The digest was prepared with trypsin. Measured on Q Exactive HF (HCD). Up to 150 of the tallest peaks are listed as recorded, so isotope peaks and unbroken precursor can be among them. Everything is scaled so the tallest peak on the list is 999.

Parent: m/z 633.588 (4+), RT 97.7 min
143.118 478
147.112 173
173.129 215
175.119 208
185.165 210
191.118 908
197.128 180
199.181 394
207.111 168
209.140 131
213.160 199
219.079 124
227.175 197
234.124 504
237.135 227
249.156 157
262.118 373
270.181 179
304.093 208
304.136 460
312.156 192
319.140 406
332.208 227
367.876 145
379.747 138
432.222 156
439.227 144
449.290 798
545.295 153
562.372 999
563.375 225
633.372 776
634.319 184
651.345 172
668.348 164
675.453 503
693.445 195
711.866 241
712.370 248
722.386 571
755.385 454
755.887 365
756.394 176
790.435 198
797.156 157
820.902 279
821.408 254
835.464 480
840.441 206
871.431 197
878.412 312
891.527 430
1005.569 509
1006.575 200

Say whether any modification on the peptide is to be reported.
No, none.

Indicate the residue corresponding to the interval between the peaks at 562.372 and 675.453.
The peaks are 113.081 apart, matching leucine or isoleucine (L/I) with residue mass 113.084.

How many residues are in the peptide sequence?
23 amino acid residues.

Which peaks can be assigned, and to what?
y1+ at 175.119; a2+ at 209.140; b2+ at 237.135; b3-H2O+ at 332.208; y10+++ at 367.876; b7-H2O++ at 379.747; b4+ at 449.290; b5+ at 562.372; b5+ isotope at 563.375; y12++ at 668.348; b6+ at 675.453; y13++ at 711.866; y13++ isotope at 712.370; y14++ at 755.385; y14++ isotope at 755.887; y14++ 2nd isotope at 756.394; y15++ at 820.902; y15++ isotope at 821.408; y16++ at 878.412; b8+ at 891.527

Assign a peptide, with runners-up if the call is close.
HVLVILTDMSSYAEALREVSAAR
ID confidence: 99%
Also possible: n/a

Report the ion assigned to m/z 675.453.
m/z 675.453 represents b6+, namely the first 6 residues (HVLVIL), charge 1+.